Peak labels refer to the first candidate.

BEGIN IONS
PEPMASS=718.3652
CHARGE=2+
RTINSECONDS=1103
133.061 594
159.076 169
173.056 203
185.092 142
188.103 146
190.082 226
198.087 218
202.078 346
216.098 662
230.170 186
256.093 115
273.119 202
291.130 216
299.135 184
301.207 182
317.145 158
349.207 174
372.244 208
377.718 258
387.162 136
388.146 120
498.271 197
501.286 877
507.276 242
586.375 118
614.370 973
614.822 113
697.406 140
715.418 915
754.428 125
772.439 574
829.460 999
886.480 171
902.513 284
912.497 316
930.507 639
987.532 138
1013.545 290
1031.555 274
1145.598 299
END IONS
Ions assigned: {"y1 +N": 133.061, "y2 +G": 190.082, "y3 +T": 291.130, "b1 +[+229.1629]-A": 301.207, "b2 +A": 372.244, "b3 +E": 501.286, "b4 +L": 614.370, "b5 +T": 715.418, "b6 +G": 772.439, "b7 +G": 829.460, "b8 +T": 930.507, "b9 +T": 1031.555, "b10 +N": 1145.598, "y2-NH3": 173.056, "y3-H2O": 273.119, "y4-H2O": 387.162, "y4-NH3": 388.146, "b5-H2O": 697.406, "b6-H2O": 754.428, "b8-H2O": 912.497, "b9-H2O": 1013.545, "a4": 586.375, "a8": 902.513, "int TG": 159.076, "int TN-CO": 188.103, "int TN-H2O": 198.087, "int TN": 216.098, "int TTN-H2O": 299.135, "int TTN": 317.145, "intact tag": 230.170}
Likeliest peptide: [+229.1629]-AAELTGGTTNTGN
Probability: 99%
Next best: none
Modifications: a TMT 6/10/11-plex tag on the N-terminus | Mass error: +0.4 ppm | Bonds covered: 12 of 12 | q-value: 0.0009 | Measured neutral mass: 1434.716 Da | Residues the ladder does not order: none

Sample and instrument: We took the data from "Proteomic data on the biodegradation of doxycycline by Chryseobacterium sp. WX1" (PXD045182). Taxon: Chryseobacterium sp. P567. Enzymatic digestion was performed using trypsin. Instrument: Orbitrap Exploris 480; fragmentation: HCD.